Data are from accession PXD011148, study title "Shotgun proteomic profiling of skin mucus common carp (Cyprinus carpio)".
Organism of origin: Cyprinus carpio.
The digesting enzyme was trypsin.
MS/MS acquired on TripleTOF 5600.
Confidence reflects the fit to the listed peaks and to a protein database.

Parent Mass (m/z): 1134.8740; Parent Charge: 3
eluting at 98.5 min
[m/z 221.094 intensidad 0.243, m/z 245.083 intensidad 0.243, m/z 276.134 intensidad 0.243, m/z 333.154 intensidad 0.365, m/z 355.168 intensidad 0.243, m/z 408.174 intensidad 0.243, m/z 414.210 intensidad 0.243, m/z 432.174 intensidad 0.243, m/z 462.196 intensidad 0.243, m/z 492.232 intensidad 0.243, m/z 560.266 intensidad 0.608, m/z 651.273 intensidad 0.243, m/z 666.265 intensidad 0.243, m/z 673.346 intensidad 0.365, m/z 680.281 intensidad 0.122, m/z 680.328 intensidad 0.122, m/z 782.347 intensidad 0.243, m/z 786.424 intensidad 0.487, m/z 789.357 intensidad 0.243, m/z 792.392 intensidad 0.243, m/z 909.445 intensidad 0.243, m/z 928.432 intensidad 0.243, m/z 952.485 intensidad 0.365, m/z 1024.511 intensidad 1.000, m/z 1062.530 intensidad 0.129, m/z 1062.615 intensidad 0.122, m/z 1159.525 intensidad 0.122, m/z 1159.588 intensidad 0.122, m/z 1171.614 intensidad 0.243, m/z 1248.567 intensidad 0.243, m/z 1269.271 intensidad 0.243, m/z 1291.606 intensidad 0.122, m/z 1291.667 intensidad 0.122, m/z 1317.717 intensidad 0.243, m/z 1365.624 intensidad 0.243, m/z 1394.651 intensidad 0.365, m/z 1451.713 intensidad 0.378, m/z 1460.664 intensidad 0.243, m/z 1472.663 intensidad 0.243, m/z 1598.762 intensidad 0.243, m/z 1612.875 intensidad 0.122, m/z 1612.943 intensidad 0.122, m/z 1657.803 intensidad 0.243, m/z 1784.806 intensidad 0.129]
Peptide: VEGGDRVPVDPSTYGQFFGGDC[Carbamidomethyl]YLILYSYK
Chance of being right: 0.90
Alternative assignments: -
Mods: carbamidomethylation on C22; Monoisotopic mass: 3401.5914 Da; Intensity explained: 43%; Backbone bonds with an ion: 8 of 29; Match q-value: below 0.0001; Neutral mass: 3401.600 Da
Peak labels: 333.154 (internal GQF) | 560.266 (y4) | 673.346 (y5) | 786.424 (y6) | 792.392 (b8-H2O) | 928.432 (y15-H2O 2+) | 1024.511 (b10) | 1291.606 (b13-H2O) | 1365.624 (b25 2+) | 1394.651 (y11) | 1451.713 (y12) | 1598.762 (y13) | 1657.803 (b16)